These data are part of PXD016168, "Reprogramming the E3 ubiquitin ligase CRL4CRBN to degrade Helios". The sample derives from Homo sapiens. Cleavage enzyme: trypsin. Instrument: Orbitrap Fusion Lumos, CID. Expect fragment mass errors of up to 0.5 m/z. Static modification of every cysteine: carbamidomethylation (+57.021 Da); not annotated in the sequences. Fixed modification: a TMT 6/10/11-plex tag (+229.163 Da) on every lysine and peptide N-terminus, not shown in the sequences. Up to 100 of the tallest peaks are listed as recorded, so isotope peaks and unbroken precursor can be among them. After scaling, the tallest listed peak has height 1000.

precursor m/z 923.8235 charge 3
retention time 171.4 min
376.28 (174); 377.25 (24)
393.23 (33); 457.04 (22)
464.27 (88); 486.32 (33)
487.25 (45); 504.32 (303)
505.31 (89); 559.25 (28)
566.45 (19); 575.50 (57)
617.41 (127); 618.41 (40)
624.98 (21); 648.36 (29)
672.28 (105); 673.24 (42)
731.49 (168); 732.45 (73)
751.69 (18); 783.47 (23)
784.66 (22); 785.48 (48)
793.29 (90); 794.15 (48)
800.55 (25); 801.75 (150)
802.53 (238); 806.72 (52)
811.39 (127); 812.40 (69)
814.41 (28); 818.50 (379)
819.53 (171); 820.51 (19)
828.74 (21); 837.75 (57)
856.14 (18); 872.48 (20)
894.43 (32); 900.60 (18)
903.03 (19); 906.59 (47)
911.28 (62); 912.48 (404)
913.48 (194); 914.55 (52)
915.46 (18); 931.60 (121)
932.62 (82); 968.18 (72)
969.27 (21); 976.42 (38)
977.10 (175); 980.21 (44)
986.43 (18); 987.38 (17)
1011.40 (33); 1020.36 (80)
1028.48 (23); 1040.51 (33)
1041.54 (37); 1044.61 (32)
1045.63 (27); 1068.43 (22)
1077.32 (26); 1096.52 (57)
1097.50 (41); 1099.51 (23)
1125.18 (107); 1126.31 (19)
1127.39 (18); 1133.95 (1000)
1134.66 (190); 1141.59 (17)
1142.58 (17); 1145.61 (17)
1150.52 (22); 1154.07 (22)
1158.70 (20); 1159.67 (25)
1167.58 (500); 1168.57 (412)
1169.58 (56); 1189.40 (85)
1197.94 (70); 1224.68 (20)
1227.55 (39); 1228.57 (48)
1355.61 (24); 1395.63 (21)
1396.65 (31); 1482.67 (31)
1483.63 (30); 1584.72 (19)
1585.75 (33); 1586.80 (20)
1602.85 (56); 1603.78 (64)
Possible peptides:
- YAPSYTPSAPMDTNLLSNIQK [confident]
Explained intensity: 66%; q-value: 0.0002; Protein match: Vacuolar protein sorting-associated protein 51 homolog (VPS51, Q9UID3); Location: 660-680; Precursor neutral mass: 2768.449 Da; Stretches of unproven order: P3-S4, P7-S8, P10-M11, D12-T13
Fragment ions: 376.28 = y1; 377.25 = y1 iso1; 393.23 = b1; 464.27 = b2; 486.32 = y2-18; 504.32 = y2; 505.31 = y2 iso1; 617.41 = y3; 618.41 = y3 iso1; 648.36 = b4; 731.49 = y4; 732.45 = y4 iso1; 783.47 = a5; 800.55 = y5-18; 801.75 = y12^2+; 811.39 = b5; 812.40 = b5 iso1; 818.50 = y5; 819.53 = y5 iso1; 894.43 = b6-18; 912.48 = b6; 913.48 = b6 iso1; 931.60 = y6; 932.62 = y6 iso1; 980.21 = y16^2+; 1044.61 = y7; 1096.52 = b8; 1097.50 = b8 iso1; 1133.95 = b19^2+; 1158.70 = y8; 1167.58 = b9; 1168.57 = b9 iso1; 1189.40 = y20^2+; 1395.63 = b11; 1602.85 = y12; 1603.78 = y12 iso1